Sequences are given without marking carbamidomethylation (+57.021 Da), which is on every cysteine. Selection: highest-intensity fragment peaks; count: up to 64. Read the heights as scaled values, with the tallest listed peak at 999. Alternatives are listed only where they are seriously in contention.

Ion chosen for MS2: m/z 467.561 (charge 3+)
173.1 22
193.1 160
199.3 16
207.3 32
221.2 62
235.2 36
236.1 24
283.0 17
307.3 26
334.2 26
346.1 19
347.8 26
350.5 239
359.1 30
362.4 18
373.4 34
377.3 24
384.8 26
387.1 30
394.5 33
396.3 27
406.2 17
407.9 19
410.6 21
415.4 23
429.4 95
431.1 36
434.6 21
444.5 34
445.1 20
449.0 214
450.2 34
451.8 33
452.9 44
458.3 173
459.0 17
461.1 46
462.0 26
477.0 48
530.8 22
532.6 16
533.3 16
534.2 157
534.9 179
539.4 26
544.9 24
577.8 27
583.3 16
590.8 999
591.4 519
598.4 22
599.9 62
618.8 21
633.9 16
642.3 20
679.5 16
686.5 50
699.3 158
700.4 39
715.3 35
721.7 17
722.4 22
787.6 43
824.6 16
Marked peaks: y5++ at 347.8 | y7++ +EE at 477.0 | y8++ +D at 534.2 | y9++ +L at 590.8 | b2 +GY at 221.2 | b3 +L at 334.2 | a2 at 193.1 | b4 or y10+++ at 449.0
Putative IDs:
#1 GYLDEELDYRK: fairly high
Mods: none
Chemical formula: C62H93N15O22
Explained intensity: 39%
Bonds covered: 4 of 10
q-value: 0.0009

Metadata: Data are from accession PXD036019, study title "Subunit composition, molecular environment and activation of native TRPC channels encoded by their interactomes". Organisms in this study: Mus musculus and Rattus norvegicus. The peptides result from digestion with trypsin. The fragment scans are low resolution (about ±0.5 m/z).